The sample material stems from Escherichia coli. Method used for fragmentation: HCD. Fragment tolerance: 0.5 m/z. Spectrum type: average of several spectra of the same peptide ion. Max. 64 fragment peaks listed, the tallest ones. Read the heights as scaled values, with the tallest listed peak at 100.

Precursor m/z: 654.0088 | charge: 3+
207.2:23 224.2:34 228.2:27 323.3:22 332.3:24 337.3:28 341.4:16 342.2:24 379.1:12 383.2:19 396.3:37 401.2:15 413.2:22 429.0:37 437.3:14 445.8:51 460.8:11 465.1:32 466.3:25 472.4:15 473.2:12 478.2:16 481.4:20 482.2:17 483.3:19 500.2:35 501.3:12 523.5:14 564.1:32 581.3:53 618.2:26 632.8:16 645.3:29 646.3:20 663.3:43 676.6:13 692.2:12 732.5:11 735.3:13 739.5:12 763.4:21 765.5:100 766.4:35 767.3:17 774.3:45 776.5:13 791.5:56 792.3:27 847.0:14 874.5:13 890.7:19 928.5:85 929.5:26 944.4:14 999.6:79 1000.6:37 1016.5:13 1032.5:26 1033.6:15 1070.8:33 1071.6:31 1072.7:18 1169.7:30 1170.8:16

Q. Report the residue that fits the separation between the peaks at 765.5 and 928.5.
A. Delta = 163.0; match: tyrosine (Y) (residue mass 163.1).

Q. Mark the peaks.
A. 765.5: y7 | 928.5: y8 | 999.6: y9 | 1169.7: y11 | 774.3: y14 2+ | 228.2: b2 | 342.2: b3 | 413.2: b4 | 663.3: b6 | 791.5: b7 | 481.4: b9 2+ | 1032.5: b10 | 483.3: b5-NH3 | 645.3: b6-H2O | 763.4: a7 | 472.4: b9-H2O 2+ or a5 | 500.2: b5 or y9 2+ | 766.4: y7 isotope | 792.3: b7 isotope | 929.5: y8 isotope | 1000.6: y9 isotope | 1033.6: b10 isotope | 1170.8: y11 isotope

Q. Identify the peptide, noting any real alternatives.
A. VQNASYQVAAYL(+6)ADEIAK, probability 99%

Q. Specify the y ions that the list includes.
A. y7, y8, y9, y11 and y14.

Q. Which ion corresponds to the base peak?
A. Assignment for m/z 765.5: y7, i.e. the last 7 residues (LADEIAK), charge 1+.